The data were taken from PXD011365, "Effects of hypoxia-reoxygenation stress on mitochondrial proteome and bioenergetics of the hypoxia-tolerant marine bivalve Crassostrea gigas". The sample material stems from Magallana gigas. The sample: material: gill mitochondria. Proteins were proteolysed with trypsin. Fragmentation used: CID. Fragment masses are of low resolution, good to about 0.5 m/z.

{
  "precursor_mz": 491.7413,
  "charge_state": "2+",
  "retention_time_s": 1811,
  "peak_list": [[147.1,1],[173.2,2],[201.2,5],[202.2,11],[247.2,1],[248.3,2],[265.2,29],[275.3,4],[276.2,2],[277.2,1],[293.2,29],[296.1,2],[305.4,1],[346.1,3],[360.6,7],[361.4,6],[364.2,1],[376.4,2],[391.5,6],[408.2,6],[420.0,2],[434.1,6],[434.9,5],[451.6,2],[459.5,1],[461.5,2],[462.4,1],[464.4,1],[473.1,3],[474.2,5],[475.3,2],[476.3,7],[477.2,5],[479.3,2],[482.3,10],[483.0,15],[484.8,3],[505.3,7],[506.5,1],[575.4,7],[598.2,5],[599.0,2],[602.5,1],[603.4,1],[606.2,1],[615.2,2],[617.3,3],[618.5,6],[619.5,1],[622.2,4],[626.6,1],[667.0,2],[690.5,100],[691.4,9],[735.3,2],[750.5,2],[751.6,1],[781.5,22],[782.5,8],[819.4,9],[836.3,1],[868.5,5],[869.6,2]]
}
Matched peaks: 248.3 is y2 | 476.3 is y4 | 575.4 is y5 | 690.5 is y6 | 819.4 is y7 | 293.2 is b2 | 408.2 is b3 | 622.2 is b5 | 275.3 is b2-H2O | 265.2 is a2 | 479.3 is a4 | 483.0 is p-H2O^2 | 691.4 is y6 isotope
Top hit: YEDVDITK (prob. 0.99)
Chemical formula: C43H67N9O17
Share of listed intensity explained: 55%
Cleavages seen: 6 of 7
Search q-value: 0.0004
Observed mass: 981.468 Da